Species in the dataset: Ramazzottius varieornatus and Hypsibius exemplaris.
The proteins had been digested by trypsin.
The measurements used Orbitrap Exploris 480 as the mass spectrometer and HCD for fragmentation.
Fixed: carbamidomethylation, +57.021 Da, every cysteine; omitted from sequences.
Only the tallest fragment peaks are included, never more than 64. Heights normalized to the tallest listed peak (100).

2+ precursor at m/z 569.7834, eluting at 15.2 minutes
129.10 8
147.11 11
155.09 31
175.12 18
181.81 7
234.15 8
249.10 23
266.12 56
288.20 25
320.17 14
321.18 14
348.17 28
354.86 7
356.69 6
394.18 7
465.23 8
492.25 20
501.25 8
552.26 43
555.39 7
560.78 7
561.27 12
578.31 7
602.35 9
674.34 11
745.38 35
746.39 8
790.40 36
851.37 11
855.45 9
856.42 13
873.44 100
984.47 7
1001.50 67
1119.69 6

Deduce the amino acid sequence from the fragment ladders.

For the precursor at m/z 569.7834 in charge state 2+, the neutral mass is 1137.552 Da.

y series | from C-terminus | start H2O + H+ (19.018):
y1 175.12: +156.10 = R
y2 288.20: +113.08 = L/I
y 674.34: +386.14 = an open gap
y 745.38: +71.04 = A
y 873.44: +128.06 = Q
y 1001.50: +128.06 = Q
From the last y ion to the intact peptide (MH+): 137.06 = H

From the N-terminus, the b series, with one proton (1.007) as its origin:
b2 266.12: +265.11 = tentatively H + Q, order unknown
b3 394.18: +128.06 = Q
b4 465.23: +71.05 = A
b 851.37: +386.14 = an open gap
Step from the last b ion to MH+ less water: 269.18 = tentatively L/I + R, order unknown

So far the sequence reads HQQA(386.14 Da)LR, with masses in place of the unread parts. Mass does not tell L from I, so L stands for either.

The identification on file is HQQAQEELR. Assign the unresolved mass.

- QEE: calculated 386.144, observed 386.14
The peptide's calculated mass is 1137.553 Da.

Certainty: 0.99
What each peak is:
873.44 → y7
1001.50 → y8
266.12 → b2
745.38 → y6
288.20 → y2
249.10 → b2-NH3
492.25 → y8-H2O++
175.12 → y1
856.42 → y7-NH3
561.27 → p-NH3++
851.37 → b7
674.34 → y5
501.25 → y8++
465.23 → b4
984.47 → y8-NH3
560.78 → p-H2O++
394.18 → b3